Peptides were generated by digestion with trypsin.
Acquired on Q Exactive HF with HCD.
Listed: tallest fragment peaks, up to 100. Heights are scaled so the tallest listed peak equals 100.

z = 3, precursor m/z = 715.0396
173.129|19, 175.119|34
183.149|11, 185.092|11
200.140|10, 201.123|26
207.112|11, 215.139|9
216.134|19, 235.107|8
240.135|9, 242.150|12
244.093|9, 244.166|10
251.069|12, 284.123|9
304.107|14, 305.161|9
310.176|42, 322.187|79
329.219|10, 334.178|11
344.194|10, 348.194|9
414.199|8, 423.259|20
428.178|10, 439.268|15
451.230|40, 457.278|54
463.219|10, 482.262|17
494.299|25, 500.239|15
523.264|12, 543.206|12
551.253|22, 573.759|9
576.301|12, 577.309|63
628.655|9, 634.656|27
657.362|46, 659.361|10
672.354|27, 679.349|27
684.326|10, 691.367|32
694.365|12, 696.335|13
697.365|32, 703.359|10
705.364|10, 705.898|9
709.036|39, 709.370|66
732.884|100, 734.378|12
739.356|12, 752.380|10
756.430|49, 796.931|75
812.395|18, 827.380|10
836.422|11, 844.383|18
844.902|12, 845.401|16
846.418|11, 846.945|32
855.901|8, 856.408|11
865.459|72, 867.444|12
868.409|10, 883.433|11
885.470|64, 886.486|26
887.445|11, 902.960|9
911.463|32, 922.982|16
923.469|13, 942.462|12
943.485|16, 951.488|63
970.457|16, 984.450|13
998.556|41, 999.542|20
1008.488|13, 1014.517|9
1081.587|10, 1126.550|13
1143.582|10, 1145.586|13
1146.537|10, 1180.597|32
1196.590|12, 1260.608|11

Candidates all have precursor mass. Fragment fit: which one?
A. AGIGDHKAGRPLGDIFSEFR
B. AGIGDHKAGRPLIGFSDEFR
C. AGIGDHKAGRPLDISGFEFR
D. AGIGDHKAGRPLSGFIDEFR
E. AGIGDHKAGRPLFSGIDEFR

D
A count of matched b and y ions gives 18 for A, 18 for B, 18 for C, 20 for D and 18 for E.

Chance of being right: 99%
Ion assignments: 175.119 (y1 +R), 322.187 (y2 +F), 451.230 (y3 +E), 883.433 (y7), 970.457 (y8 +S), 1180.597 (y10 +PL), 697.365 (y12++ +GR), 796.931 (y14++ +KA), 865.459 (y15++ +H), 922.982 (y16++ +D), 951.488 (y17++ +G), 634.656 (y17+++), 672.354 (y18+++ +I), 242.150 (b3 +AGI), 414.199 (b5 +GD), 551.253 (b6 +H), 679.349 (b7 +K), 482.262 (b10++ +AGR), 659.361 (b14++), 732.884 (b15++ +F), 846.945 (b17++ +ID), 911.463 (b18++ +E), 305.161 (y2-NH3), 902.960 (b18-NH3++), 523.264 (a6), 709.036 (p-H2O+++), 709.370 (p-NH3+++), 173.129 (LS-CO internal), 200.140 (KA internal), 201.123 (LS internal)